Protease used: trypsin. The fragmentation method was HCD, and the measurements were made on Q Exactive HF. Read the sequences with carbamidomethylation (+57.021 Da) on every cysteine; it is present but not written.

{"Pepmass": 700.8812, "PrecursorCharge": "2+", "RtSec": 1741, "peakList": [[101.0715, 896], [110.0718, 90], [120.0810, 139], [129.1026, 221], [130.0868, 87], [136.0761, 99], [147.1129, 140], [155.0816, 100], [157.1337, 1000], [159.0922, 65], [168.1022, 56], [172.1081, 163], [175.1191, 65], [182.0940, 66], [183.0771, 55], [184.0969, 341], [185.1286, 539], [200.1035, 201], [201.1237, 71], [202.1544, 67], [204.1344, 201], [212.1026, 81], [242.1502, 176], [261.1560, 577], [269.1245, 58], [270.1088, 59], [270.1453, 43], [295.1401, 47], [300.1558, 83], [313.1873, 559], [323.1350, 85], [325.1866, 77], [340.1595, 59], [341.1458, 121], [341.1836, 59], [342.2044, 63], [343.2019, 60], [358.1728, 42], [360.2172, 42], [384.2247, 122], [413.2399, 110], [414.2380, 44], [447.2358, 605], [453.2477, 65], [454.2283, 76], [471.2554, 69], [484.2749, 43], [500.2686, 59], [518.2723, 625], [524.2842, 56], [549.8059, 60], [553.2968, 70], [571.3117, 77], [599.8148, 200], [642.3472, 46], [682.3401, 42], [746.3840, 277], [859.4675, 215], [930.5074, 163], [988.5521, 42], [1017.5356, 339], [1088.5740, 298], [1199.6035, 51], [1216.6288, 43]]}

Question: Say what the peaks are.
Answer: {"147.1129": "y1", "204.1344": "y2", "261.1560": "y3", "447.2358": "y4", "518.2723": "y5", "746.3840": "y6", "859.4675": "y7", "930.5074": "y8", "1017.5356": "y9", "1088.5740": "y10", "1216.6288": "y11", "185.1286": "b2", "313.1873": "b3", "384.2247": "b4", "471.2554": "b5", "129.1026": "y1-H2O", "130.0868": "y1-NH3", "500.2686": "y9-H2O^2", "1199.6035": "y11-NH3", "599.8148": "y11-H2O^2", "453.2477": "b5-H2O", "454.2283": "b5-NH3", "524.2842": "b6-H2O", "157.1337": "a2", "172.1081": "internal QA-CO", "200.1035": "internal QA", "242.1502": "internal LQ", "300.1558": "internal K[Succinyl]A", "342.2044": "internal LK[Succinyl]", "358.1728": "internal QASA", "413.2399": "internal ALK[Succinyl]", "484.2749": "internal ALK[Succinyl]A", "101.0715": "imm Q", "159.0922": "imm W"}

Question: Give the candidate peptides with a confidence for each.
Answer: ALQASALK[Succinyl]AWGGK, secure, 99%

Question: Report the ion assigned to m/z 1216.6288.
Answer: The ion y11 accounts for m/z 1216.6288: the last 11 residues (QASALKAWGGK), charge 1+.